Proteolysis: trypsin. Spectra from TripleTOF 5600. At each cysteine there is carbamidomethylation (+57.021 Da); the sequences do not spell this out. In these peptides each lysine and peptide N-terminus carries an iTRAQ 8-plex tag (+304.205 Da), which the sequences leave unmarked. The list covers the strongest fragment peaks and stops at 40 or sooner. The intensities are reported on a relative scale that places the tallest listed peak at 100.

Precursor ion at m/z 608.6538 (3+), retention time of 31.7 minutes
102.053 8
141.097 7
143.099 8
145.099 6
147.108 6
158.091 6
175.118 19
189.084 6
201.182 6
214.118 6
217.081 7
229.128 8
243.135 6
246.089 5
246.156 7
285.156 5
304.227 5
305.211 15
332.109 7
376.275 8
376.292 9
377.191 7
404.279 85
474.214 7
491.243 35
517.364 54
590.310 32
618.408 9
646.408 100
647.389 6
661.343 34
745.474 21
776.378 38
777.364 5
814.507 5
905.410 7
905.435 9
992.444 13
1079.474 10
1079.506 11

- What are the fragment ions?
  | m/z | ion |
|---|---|
| 175.118 | y1 +R |
| 246.156 | y2 +A |
| 377.191 | y3 +M |
| 491.243 | y4 +N |
| 590.310 | y5 +V |
| 661.343 | y6 +A |
| 776.378 | y7 +D |
| 905.410 | y8 +E |
| 992.444 | y9 +S |
| 1079.474 | y10 +S |
| 404.279 | b1 +V |
| 517.364 | b2 +L |
| 646.408 | b3 +E |
| 745.474 | b4 +V |
| 158.091 | y1-NH3 |
| 229.128 | y2-NH3 |
| 474.214 | y4-NH3 |
| 618.408 | a3 |
| 214.118 | internal VN |
| 217.081 | internal SE |
| 243.135 | internal LE |
| 246.089 | internal NM |
| 285.156 | internal AVN |
| 332.109 | internal SED |
| 102.053 | immonium E |
| 305.211 | tag ion |

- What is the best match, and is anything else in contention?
  VLEVSSEDAVNMAR
Probability correct: 0.99
Alternatives: none close

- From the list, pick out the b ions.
  b1, b2, b3 and b4.

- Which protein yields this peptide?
  Cysteine synthase (Ahy_B04g072149, A0A444ZMJ6), residues 302 to 315; it is shared, with other genes numbering 1.

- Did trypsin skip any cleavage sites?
  There are none.